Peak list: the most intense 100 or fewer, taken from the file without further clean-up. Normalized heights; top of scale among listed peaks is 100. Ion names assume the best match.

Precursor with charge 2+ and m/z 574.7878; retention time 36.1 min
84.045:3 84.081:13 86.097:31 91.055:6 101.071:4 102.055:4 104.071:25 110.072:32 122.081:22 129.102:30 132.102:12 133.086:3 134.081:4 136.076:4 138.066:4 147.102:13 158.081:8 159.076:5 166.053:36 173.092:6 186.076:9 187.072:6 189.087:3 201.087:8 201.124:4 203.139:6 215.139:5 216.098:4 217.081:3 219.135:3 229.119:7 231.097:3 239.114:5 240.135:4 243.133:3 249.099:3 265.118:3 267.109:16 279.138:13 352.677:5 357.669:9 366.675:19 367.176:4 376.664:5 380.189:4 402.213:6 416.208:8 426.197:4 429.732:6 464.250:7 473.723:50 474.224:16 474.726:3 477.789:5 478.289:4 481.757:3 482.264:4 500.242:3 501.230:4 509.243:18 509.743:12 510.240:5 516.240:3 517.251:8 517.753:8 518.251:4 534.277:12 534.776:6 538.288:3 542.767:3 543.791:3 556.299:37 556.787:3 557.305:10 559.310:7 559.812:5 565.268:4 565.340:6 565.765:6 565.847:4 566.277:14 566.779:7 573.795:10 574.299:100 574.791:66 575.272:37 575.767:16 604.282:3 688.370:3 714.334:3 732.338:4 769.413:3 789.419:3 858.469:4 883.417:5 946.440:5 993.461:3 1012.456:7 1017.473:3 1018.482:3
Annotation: 132.10 y1 +I, 203.14 y2 +A, 267.11 b2 +HE, 380.19 b3 +I, 517.25 b4 +H, 604.28 b5 +S, 732.34 b6 +Q, 366.68 b6^2, 416.21 b7^2 +V, 946.44 b8 +D, 473.72 b8^2, 1017.47 b9 +A, 509.24 b9^2, 249.10 b2-18, 714.33 b6-18, 357.67 b6-18^2, 500.24 b9-18^2, 239.11 a2, 566.28 precursor-17^2, 574.79 precursor^2, 84.05 imm E-18, 86.10 imm L/I, 101.07 imm Q, 102.06 imm E, 110.07 imm H, 367.18 b6^2 isotope, 474.22 b8^2 isotope, 474.73 b8^2 2nd isotope, 509.74 b9^2 isotope, 510.24 b9^2 2nd isotope, 518.25 b4 isotope, 566.78 precursor-17^2 isotope, 1018.48 b9 isotope
Proposed peptides: {"HEIHSQVDAI": "99%"}
Modifications: none
Elemental formula: C49H77N15O17
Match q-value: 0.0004
Neutral mass: 1147.561 Da
Order not shown by the fragments: H1-E2

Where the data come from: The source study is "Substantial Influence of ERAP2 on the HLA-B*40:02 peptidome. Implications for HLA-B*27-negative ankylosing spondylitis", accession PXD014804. The sample derives from Homo sapiens. Sample conditions: strain: HMy2.C1R transfected with HLA-B*40:02; material: B lymphoblastoid cells; extract: HLA class I-bound peptides (W6/32 immunoaffinity, acid elution). No protease step here; the peptides were measured undigested. MS instrument: Q Exactive | fragmentation: HCD.